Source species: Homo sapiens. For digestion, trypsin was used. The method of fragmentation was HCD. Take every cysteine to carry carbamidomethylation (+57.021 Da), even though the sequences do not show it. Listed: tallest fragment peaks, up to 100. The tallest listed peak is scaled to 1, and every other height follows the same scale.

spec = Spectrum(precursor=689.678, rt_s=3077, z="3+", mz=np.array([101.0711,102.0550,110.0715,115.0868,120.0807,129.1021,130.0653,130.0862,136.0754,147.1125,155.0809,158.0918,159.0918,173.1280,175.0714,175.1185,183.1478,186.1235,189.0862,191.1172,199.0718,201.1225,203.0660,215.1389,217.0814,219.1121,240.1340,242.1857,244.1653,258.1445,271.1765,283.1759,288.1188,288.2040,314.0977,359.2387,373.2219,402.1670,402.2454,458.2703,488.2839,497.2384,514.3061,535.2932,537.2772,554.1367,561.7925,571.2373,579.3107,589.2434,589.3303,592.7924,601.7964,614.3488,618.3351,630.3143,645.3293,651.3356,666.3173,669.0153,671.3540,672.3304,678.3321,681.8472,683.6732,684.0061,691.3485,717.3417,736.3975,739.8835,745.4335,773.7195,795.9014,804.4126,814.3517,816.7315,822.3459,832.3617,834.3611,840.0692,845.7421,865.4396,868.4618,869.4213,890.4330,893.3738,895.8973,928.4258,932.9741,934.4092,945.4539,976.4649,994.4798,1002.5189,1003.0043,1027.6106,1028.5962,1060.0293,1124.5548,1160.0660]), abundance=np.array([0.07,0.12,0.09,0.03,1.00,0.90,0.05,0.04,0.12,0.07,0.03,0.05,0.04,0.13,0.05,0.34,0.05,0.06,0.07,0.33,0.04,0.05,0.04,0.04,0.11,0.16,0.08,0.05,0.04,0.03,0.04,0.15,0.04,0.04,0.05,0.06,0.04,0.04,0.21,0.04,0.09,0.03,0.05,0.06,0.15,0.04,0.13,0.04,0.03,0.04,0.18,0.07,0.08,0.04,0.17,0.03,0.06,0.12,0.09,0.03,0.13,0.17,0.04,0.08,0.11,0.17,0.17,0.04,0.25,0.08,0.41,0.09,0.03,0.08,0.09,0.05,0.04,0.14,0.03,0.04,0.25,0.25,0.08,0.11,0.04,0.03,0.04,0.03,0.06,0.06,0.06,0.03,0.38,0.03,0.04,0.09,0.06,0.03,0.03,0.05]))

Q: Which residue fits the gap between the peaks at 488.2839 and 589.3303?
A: For a gap of 101.0464, the match is threonine (T), with residue mass 101.0477.

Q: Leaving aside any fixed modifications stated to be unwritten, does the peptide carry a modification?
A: The answer is no.

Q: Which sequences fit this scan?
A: DSEKEKDLKEEFTEALR
How sure: near certain, 99%

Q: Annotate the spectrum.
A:
102.0550  E immonium
120.0807  F immonium
158.0918  y1-NH3
175.0714  a2
175.1185  y1
189.0862  internal-SE-CO
199.0718  internal-SE-H2O
203.0660  b2
217.0814  internal-SE
240.1340  internal-EK-H2O
242.1857  internal-LK
258.1445  internal-EK
271.1765  y2-NH3
288.2040  y2
314.0977  b3-H2O
359.2387  y3
488.2839  y4
537.2772  b9(2+)
561.7925  y9(2+)
571.2373  b5-H2O
579.3107  y14(3+)
589.2434  b5
589.3303  y5
592.7924  b10-H2O(2+)
601.7964  b10(2+)
618.3351  y10(2+)
651.3356  y16(3+)
666.3173  b11(2+)
683.6732  p-H2O(3+)
684.0061  p-NH3(3+)
717.3417  b6
736.3975  y6
795.9014  y13-NH3(2+)
804.4126  y13(2+)
814.3517  b7-H2O
832.3617  b7
865.4396  y7
868.4618  y14(2+)
928.4258  b8-NH3
932.9741  y15(2+)
945.4539  b8
976.4649  y8-H2O
994.4798  y8